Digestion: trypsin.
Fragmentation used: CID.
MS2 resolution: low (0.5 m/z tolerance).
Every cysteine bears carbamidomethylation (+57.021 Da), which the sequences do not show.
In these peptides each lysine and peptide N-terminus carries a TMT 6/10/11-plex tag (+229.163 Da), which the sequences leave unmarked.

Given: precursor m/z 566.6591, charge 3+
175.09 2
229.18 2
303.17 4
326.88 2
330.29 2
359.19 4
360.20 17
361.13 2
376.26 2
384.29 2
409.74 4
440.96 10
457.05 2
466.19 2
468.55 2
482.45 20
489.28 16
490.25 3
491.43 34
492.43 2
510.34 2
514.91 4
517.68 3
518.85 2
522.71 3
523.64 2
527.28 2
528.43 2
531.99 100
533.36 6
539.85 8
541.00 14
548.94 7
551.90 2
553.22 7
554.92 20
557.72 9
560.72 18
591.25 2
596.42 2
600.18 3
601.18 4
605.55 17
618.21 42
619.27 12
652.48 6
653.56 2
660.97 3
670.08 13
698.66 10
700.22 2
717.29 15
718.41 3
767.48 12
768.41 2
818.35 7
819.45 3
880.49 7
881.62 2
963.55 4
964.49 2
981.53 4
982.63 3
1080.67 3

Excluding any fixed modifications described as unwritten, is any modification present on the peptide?
No, nothing to report.

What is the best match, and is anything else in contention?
{"PLLVDLTVEEGQR": "firm"}

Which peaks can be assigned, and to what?
175.09 is y1 | 303.17 is y2 | 359.19 is y6^2+ | 360.20 is y3 | 361.13 is y3 13C | 409.74 is y7^2+ | 440.96 is b6^2+ | 482.45 is b7-H2O^2+ | 489.28 is y4 | 490.25 is y4 13C | 491.43 is b7^2+ | 531.99 is b8-H2O^2+ | 541.00 is b8^2+ | 553.22 is b3 | 560.72 is precursor-H2O^3+ | 600.18 is y5-H2O | 601.18 is y5-NH3 | 605.55 is b9^2+ | 618.21 is y5 | 619.27 is y5 13C | 652.48 is b4 | 653.56 is b4 13C | 660.97 is b10-H2O^2+ | 670.08 is b10^2+ | 698.66 is b11^2+ | 717.29 is y6 | 718.41 is y6 13C | 767.48 is b5 | 768.41 is b5 13C | 818.35 is y7 | 819.45 is y7 13C | 880.49 is b6 | 881.62 is b6 13C | 963.55 is b7-H2O | 964.49 is b7-H2O 13C | 981.53 is b7 | 1080.67 is b8

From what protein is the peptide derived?
TRAF2 and NCK-interacting protein kinase (TNIK, Q9UKE5), residues 1192 to 1204 (shared; other genes: 2).

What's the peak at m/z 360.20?
For m/z 360.20, the assignment is y3: the last 3 residues (GQR), charge 1+.

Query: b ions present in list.
b3, b4, b5, b6, b7, b8, b9, b10 and b11.